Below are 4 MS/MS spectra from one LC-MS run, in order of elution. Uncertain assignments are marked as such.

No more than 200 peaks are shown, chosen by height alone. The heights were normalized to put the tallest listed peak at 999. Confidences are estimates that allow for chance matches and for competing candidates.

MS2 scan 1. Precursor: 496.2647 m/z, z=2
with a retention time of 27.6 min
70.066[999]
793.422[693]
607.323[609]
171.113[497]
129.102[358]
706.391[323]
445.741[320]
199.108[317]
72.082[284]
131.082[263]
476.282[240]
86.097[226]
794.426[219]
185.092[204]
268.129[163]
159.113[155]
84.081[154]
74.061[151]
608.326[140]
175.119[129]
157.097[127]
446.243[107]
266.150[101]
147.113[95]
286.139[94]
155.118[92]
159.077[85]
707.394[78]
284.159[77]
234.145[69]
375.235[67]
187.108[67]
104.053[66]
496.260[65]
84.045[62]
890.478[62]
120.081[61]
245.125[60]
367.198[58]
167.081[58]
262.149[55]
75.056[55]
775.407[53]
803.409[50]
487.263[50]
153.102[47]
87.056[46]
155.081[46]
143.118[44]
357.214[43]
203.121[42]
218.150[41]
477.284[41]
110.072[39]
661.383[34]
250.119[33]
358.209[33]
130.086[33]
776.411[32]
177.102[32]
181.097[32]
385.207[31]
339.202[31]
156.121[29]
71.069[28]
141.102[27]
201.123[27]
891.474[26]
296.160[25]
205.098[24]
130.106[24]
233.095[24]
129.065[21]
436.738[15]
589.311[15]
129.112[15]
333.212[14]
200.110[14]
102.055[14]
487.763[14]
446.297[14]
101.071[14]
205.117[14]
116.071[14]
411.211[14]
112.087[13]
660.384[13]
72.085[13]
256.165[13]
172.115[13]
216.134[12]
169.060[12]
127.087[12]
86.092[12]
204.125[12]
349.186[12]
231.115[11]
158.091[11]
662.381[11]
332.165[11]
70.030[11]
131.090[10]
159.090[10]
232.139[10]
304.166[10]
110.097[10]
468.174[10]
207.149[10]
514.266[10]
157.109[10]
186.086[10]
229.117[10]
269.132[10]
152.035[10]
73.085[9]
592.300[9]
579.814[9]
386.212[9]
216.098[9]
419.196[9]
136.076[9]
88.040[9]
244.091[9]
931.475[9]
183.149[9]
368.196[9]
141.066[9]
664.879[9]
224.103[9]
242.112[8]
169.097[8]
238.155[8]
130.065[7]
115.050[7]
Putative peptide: TPSVMTLSR
Confidence in the match: 99%
Elemental formula: C41H74N12O14S
Precursor error: -2.0 ppm
Share of listed intensity explained: 75%
Backbone bonds with an ion: 8 of 8
Species: Caulobacter vibrioides
Order taken from the database: none
Fragment ions: y1 at 175.119; y2 at 262.149; y3 at 375.235; y4 at 476.282; y5 at 607.323; y5(2+) at 304.166; y6 at 706.391; y7 at 793.422; y8 at 890.478; y8(2+) at 445.741; b2 at 199.108; b3 at 286.139; b4 at 385.207; y1-H2O at 157.109; y1-NH3 at 158.091; y2-NH3 at 245.125; y3-NH3 at 358.209; y5-H2O at 589.311; y7-H2O at 775.407; y8-H2O(2+) at 436.738; b2-H2O at 181.097; b3-H2O at 268.129; b4-H2O at 367.198; a1 at 74.061; a2 at 171.113; a4 at 357.214; p-H2O(2+) at 487.263; int. PS-CO at 157.097; int. SV-CO at 159.113; int. PS-H2O at 167.081; int. SV-H2O at 169.097; int. PS at 185.092; int. SV at 187.108; int. LS at 201.123; int. VM-CO at 203.121; int. MT-CO at 205.098; int. VM at 231.115; int. MT at 233.095; int. PSV-H2O at 266.150; int. PSV at 284.159; int. VMT at 332.165; int. SVMT at 419.196; imm P at 70.066; imm V at 72.082; imm L/I at 86.097; imm M at 104.053; imm R-NH3 at 112.087; imm R at 129.112; imm P isotope at 71.069; imm V isotope at 73.085; a2 isotope at 172.115; b2 isotope at 200.110; int. VM-CO isotope at 204.125; b3-H2O isotope at 269.132; b4 isotope at 386.212; y8(2+) isotope at 446.243; y4 isotope at 477.284; p-H2O(2+) isotope at 487.763; y5 isotope at 608.326; y6 isotope at 707.394; y7-H2O isotope at 776.411; y7 isotope at 794.426; y8 isotope at 891.474

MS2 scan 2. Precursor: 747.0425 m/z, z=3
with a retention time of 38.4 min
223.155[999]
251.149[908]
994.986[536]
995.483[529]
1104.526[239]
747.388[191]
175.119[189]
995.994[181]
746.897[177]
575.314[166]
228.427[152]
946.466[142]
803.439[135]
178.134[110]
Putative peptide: HLPPKAYAEQWDVEGLTER
Confidence in the match: 90%
Elemental formula: C101H151N27O31
Precursor error: -0.6 ppm
Share of listed intensity explained: 80%
Backbone bonds with an ion: 5 of 18
Species: Caulobacter vibrioides
Order taken from the database: H1-L2, P4-Q10, W11-E14, G15-E18
Fragment ions: y1 at 175.119; y5 at 575.314; y9 at 1104.526; y16(2+) at 946.466; y17(2+) at 994.986; b2 at 251.149; a2 at 223.155; y17(2+) isotope at 995.483

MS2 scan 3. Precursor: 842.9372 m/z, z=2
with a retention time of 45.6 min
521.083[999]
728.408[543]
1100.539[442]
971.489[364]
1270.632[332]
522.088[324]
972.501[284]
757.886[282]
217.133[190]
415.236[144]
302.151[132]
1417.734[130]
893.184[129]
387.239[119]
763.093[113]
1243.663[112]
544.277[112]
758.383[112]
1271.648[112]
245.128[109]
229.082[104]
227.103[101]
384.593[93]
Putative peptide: VAPFGLEGGEPGALGSAR
Confidence in the match: 90%
Elemental formula: C74H117N21O24
Precursor error: +1.1 ppm
Share of listed intensity explained: 61%
Backbone bonds with an ion: 5 of 17
Species: Caulobacter vibrioides
Order taken from the database: V1-A2, P3-F4, G5-L6, G8-E10, P11-R18
Fragment ions: y8 at 728.408; y11 at 971.489; y12 at 1100.539; y14 at 1270.632; y16(2+) at 757.886; b4 at 415.236; a4 at 387.239; int. PF-CO at 217.133; int. EP at 227.103; int. PF at 245.128; int. PFG at 302.151; int. PFGLE at 544.277; y16(2+) isotope at 758.383; y11 isotope at 972.501

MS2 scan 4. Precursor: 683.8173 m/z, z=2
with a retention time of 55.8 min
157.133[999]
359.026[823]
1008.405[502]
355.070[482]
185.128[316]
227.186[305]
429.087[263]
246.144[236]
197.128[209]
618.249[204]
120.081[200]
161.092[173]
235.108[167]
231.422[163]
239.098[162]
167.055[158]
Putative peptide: DAM[Oxidation]GQVADFGLIGG
Confidence in the match: 60%
Fragment ions: y3 at 246.144; b6 at 618.249; b10 at 1008.405; imm F at 120.081

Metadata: The origin of the sample is Caulobacter vibrioides. Formaldehyde-crosslinked cells grown in M2G with xylose were lysed (French press, Triton X-100), anti-FLAG magnetic bead pull-down, on-bead trypsin digestion, C18 cleanup, LC-MS/MS on Q Exactive Plus. Sample details: strain: NA1000 derivative; material: cells; extract: anti-FLAG co-immunoprecipitation after formaldehyde crosslinking. The digest was prepared with trypsin. Setup: Q Exactive Plus, HCD.